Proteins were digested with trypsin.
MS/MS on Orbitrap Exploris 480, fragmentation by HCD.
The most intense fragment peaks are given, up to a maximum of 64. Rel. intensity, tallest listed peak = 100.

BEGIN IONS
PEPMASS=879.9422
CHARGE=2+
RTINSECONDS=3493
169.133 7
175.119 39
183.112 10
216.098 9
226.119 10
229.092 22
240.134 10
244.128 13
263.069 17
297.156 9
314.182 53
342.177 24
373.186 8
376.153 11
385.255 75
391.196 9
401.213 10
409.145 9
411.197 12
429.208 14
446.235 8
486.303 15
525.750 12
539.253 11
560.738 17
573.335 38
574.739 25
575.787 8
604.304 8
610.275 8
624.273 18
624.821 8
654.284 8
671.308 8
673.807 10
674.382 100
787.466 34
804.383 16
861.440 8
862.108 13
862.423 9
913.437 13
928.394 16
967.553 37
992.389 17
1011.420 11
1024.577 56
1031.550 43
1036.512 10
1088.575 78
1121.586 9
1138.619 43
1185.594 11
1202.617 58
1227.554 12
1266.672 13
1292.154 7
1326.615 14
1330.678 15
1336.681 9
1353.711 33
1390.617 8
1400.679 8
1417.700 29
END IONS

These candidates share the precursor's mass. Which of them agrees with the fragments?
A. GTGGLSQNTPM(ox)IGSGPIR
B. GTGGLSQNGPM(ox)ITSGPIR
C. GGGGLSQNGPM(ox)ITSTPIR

C - GGGGLSQNGPM(ox)ITSTPIR.

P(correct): 0.99
Labelled peaks:
175.119: y1
216.098: internal-SQ
229.092: b4
314.182: a5
342.177: b5
385.255: y3
401.213: a6
411.197: b6-H2O
429.208: b6
486.303: y4
539.253: b7-H2O
573.335: y5
654.284: b8-NH3
671.308: b8
674.382: y6
787.466: y7
967.553: y9-CH4SO
1024.577: y10-CH4SO
1031.550: y9
1088.575: y10
1138.619: y11-CH4SO
1185.594: y11-NH3
1202.617: y11
1266.672: y12-CH4SO
1330.678: y12
1353.711: y13-CH4SO
1400.679: y13-NH3
1417.700: y13